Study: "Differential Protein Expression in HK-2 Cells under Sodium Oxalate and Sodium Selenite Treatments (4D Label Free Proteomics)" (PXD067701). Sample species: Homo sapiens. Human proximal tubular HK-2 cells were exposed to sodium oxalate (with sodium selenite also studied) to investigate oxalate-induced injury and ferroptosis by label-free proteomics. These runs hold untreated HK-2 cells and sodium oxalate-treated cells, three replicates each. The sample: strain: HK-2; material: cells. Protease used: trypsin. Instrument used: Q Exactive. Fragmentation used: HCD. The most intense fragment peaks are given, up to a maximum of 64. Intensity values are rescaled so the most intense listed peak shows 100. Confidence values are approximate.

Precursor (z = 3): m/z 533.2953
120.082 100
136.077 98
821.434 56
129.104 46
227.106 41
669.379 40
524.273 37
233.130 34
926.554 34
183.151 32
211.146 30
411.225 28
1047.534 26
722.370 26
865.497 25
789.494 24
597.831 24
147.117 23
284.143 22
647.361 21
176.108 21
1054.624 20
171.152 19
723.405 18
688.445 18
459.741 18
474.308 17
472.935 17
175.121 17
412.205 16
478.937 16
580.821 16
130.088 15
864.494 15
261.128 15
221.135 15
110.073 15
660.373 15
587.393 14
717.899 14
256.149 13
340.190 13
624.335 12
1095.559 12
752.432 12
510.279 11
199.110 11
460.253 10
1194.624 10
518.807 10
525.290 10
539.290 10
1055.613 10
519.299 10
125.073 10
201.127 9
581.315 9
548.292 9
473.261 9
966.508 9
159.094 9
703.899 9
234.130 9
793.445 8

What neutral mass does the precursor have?
Mass (neutral) 1596.864 Da, computed as (m/z − 1.00728) × 3.

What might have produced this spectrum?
{"YPPWQHTTLSVLR": "99%"}

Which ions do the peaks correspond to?
110.073 Imm-H; 136.077 Imm-Y; 159.094 Imm-W; 175.121 y1+; 233.130 a2+; 261.128 b2+; 412.205 int. PWQ; 474.308 y4+; 478.937 y12+++; 518.807 y9-H2O++; 519.299 y9-NH3++; 587.393 y5+; 660.373 y11-H2O++; 669.379 y11++; 688.445 y6+; 717.899 y12++; 789.494 y7+; 926.554 y8+; 1054.624 y9+